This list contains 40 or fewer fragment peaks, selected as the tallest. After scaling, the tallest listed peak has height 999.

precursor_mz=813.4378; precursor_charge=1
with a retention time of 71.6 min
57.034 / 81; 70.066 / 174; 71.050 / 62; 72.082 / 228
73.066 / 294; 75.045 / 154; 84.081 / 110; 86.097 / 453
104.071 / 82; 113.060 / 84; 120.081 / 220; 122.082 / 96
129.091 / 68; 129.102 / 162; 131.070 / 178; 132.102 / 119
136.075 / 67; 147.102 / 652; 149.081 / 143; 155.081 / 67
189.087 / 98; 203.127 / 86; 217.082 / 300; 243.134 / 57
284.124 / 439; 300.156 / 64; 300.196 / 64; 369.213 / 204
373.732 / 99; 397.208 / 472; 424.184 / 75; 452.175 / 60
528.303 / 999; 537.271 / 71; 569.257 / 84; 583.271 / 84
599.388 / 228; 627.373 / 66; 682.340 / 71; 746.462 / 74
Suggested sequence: ADVPGEIL 50%; ADPVADLL 45%
The evidence is split between these peptides.
Fragment annotation, taking the likeliest candidate: 528.30 (y5); 397.21 (internal PGEI); 86.10 (L/I immonium); 284.12 (internal PGE); 72.08 (V immonium); 70.07 (P immonium); 132.10 (y1); 569.26 (b6); 682.34 (b7); 627.37 (y6); 300.16 (internal GEI)

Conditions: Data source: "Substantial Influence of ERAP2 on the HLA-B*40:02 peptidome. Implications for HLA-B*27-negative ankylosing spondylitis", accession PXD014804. Biological source: Homo sapiens. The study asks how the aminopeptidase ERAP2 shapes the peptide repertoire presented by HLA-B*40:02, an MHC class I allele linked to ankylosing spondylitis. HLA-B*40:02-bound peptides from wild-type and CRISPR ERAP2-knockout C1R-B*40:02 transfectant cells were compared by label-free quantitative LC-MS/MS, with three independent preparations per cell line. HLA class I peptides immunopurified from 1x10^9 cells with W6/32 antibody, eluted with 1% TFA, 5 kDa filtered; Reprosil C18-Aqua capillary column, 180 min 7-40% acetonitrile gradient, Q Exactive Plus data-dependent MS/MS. Conditions of this sample: strain: HMy2.C1R transfected with HLA-B*40:02; material: B lymphoblastoid cells; extract: HLA class I-bound peptides (W6/32 immunoaffinity, acid elution). The samples were not digested with a protease. Tandem mass spectra were obtained by HCD.